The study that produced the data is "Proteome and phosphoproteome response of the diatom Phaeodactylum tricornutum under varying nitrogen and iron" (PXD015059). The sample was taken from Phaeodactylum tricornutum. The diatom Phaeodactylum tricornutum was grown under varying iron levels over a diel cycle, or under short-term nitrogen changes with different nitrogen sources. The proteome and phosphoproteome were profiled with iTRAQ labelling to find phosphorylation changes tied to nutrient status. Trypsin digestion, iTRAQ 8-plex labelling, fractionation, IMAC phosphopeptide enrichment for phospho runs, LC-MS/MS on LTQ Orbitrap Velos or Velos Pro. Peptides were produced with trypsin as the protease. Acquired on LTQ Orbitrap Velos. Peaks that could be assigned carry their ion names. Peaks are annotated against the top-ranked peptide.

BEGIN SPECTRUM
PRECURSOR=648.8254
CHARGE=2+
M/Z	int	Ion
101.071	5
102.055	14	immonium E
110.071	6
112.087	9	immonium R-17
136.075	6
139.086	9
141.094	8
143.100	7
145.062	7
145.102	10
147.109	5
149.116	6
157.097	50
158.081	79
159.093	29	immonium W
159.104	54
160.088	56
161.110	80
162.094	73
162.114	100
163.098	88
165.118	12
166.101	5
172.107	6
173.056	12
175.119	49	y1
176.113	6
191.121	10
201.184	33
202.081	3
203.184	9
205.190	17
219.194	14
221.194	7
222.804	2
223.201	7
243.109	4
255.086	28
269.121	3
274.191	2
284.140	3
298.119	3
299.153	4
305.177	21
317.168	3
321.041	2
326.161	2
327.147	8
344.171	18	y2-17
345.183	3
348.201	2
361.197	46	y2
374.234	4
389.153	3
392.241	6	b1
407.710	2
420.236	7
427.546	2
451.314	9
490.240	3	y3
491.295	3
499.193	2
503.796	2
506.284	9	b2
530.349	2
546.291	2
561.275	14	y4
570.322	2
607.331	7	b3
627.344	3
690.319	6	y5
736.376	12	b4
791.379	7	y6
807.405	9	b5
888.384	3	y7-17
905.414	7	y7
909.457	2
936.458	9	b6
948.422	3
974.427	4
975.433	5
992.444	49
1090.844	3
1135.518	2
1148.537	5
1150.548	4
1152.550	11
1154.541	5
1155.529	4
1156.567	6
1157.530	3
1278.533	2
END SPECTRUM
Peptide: (itraq8)-SNTEAEWR - 0.99
Modified residues: an iTRAQ 8-plex tag on the N-terminus
Elemental formula: C48[13C]7H85N16[15N]O19
Matched intensity: 20%
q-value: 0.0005
Residues the ladder does not order: none